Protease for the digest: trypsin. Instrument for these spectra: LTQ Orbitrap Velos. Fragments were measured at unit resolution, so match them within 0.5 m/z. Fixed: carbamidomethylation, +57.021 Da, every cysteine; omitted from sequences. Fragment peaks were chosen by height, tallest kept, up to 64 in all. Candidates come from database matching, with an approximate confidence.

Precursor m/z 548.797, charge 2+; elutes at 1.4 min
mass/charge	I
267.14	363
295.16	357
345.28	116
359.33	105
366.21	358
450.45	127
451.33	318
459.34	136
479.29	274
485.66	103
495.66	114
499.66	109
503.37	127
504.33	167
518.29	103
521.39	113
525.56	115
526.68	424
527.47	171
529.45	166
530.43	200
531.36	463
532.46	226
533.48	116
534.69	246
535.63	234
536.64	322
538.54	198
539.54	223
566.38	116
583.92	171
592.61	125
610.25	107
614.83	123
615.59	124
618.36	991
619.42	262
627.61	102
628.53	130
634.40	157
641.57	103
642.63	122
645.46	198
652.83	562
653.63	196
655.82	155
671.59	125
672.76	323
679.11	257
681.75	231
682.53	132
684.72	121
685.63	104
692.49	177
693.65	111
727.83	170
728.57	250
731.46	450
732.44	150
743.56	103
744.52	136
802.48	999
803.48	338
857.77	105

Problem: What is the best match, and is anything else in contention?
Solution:
  FFAISWLGR	99%

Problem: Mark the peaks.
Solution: 267.14 -> a2+, 295.16 -> b2+, 345.28 -> y3+, 366.21 -> b3+, 479.29 -> b4+, 531.36 -> y4+, 566.38 -> b5+, 618.36 -> y5+, 619.42 -> y5+ isotope, 731.46 -> y6+, 732.44 -> y6+ isotope, 802.48 -> y7+, 803.48 -> y7+ isotope

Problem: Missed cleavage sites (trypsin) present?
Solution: No missed sites.

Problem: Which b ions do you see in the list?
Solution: b2, b3, b4 and b5.

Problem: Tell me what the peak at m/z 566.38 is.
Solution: m/z 566.38 is labelled b5+, which refers to the first 5 residues (FFAIS), charge 1+.

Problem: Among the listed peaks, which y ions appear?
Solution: y3, y4, y5, y6 and y7.